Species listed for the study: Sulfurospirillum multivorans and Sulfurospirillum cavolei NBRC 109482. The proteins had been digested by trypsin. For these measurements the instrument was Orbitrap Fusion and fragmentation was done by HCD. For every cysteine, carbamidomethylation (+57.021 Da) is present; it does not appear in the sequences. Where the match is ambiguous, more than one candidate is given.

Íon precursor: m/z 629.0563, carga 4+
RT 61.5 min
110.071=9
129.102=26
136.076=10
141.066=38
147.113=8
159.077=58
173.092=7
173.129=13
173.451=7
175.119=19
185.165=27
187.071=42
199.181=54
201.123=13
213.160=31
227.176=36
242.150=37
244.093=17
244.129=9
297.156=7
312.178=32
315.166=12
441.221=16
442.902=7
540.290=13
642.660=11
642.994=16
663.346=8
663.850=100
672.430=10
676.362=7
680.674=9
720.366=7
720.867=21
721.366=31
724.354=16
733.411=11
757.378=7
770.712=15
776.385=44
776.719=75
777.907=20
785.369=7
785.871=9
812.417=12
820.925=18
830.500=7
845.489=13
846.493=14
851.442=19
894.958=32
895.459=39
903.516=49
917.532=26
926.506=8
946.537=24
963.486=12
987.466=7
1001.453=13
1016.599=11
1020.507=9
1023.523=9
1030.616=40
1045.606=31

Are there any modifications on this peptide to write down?
No, none to report.

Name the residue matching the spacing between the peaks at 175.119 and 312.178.
Difference 137.059, in line with histidine (H) (residue mass 137.059).

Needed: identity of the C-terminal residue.
Arginine, symbol R.

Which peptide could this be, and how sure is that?
  GEGVMNHSFLDFRPLSGEVEHR (prob. 0.99)

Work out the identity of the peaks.
Imm-H = 110.071 | a2 = 159.077 | internal LS-CO = 173.129 | y1 = 175.119 | b2 = 187.071 | internal LS = 201.123 | b3 = 244.093 | y2 = 312.178 | y3 = 441.221 | y11^3 = 442.902 | y4 = 540.290 | y16^3 = 642.660 | y16^3 isotope = 642.994 | y11^2 = 663.850 | y17^3 = 680.674 | y12^2 = 721.366 | y18^3 = 724.354 | y19^3 = 757.378 | y20^3 = 776.385 | y20^3 isotope = 776.719 | y13^2 = 777.907 | b14-H2O^2 = 785.369 | b14-H2O^2 isotope = 785.871 | y14^2 = 851.442 | y15^2 = 894.958 | y15^2 isotope = 895.459 | y16^2 = 963.486 | b18^2 = 987.466 | y17^2 = 1020.507 | y9 = 1023.523

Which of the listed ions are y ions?
y1, y2, y3, y4, y9, y11, y12, y13, y14, y15, y16, y17, y18, y19 and y20.

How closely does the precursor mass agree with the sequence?
Theory gives m/z 629.0552; the error is then +1.7 ppm.

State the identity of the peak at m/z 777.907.
The peak at m/z 777.907 is assigned to y13^2, which represents the last 13 residues (LDFRPLSGEVEHR), charge 2+.

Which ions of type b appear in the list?
b2, b3 and b18.